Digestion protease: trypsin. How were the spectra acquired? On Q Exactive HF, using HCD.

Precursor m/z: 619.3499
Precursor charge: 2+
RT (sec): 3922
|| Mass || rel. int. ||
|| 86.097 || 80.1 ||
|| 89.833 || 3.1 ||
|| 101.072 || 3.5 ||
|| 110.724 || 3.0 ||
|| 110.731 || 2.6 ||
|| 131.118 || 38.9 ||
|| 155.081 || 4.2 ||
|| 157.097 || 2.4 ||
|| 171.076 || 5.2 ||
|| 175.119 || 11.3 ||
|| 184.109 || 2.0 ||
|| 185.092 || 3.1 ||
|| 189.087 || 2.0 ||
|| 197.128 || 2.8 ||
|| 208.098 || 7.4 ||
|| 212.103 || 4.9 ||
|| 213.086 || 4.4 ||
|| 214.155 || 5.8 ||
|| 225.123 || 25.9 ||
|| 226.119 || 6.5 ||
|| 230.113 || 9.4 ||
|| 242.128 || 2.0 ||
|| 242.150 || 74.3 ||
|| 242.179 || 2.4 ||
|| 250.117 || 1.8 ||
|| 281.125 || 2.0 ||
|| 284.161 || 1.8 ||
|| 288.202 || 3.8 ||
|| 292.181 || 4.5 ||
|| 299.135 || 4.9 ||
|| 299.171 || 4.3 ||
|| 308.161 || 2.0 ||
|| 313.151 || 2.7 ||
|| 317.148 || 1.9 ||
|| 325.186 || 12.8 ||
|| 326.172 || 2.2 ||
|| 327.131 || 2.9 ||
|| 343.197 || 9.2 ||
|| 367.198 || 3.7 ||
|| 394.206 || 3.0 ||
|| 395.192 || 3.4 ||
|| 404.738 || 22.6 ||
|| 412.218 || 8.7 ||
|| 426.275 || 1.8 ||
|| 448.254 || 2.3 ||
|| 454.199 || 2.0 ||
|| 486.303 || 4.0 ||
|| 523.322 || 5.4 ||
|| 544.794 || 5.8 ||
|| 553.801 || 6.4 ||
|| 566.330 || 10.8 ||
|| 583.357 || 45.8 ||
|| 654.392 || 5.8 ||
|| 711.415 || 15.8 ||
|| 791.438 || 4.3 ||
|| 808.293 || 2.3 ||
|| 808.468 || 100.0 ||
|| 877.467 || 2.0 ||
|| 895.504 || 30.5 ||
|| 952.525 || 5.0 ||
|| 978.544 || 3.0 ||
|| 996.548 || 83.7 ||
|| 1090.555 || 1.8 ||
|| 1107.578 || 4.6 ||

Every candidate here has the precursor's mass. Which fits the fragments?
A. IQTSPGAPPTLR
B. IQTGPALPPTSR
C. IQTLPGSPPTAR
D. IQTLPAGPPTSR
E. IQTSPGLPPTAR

A - IQTSPGAPPTLR.

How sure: almost certain
Fragment assignments: {"y8": 808.468, "y10": 996.548, "imm(L/I)": 86.097, "b2": 242.150, "y5": 583.357, "y9": 895.504, "b2-NH3": 225.123, "y8²⁺": 404.738, "y7": 711.415, "b3-H2O": 325.186, "y1": 175.119, "y5-NH3": 566.330, "internal-QT": 230.113, "b3": 343.197, "b4-H2O": 412.218, "internal-PGA": 226.119, "y11-H2O²⁺": 553.801, "a2": 214.155, "y6": 654.392, "internal-TS-H2O": 171.076, "internal-QTS-H2O": 299.135, "internal-QT-H2O": 212.103, "y11-NH3": 1107.578, "y8-NH3": 791.438, "internal-PG": 155.081, "y4": 486.303, "y2": 288.202, "internal-APPT": 367.198, "imm(Q)": 101.072, "internal-SP": 185.092, "y10-H2O": 978.544, "internal-SPGA": 313.151, "internal-SP-CO": 157.097, "y9²⁺": 448.254, "b3-NH3": 326.172, "internal-TS": 189.087, "internal-QTS": 317.148}